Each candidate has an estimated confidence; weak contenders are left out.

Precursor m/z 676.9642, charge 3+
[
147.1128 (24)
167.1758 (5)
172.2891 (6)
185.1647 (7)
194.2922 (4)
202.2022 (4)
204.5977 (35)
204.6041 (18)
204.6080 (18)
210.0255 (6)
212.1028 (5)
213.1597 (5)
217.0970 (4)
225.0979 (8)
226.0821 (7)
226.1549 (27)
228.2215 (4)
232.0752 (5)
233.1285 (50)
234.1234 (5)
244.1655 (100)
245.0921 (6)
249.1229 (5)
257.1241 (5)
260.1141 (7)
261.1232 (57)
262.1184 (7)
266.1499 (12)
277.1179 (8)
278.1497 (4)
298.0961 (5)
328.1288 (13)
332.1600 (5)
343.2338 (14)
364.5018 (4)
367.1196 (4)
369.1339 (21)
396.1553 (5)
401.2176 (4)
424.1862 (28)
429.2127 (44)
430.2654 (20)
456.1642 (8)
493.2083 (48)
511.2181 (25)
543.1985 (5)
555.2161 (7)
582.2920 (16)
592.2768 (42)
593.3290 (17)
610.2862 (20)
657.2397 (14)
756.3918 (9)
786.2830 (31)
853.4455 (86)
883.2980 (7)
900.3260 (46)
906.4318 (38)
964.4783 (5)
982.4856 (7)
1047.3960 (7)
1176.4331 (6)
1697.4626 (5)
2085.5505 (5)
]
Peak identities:
y1 147.1128
y2 244.1655
y3 343.2338
y4 430.2654
y5 593.3290
y6 756.3918
y7 853.4455
y8 982.4856
b2 232.0752
b3 369.1339
b4 456.1642
b5 543.1985
b6 657.2397
b7 786.2830
b8 900.3260
b9 1047.3960
b10 1176.4331
y2-H2O 226.1549
y8-H2O 964.4783
b8-NH3 883.2980
int PYY 424.1862
int PYYS 511.2181
int PYYSV 610.2862
Best match: AC(cam)HSSNENFEPYYSVPK
Confidence: 99%
PTMs: carbamidomethylation on C2
Calculated mass: 2027.8683 Da
Error: +1.2 ppm
Bond coverage: 15 of 16
Precursor neutral mass: 2027.871 Da
Order not fixed by the main ion series: A1-C2

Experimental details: The proteins had been digested by trypsin. These spectra were measured on Q Exactive.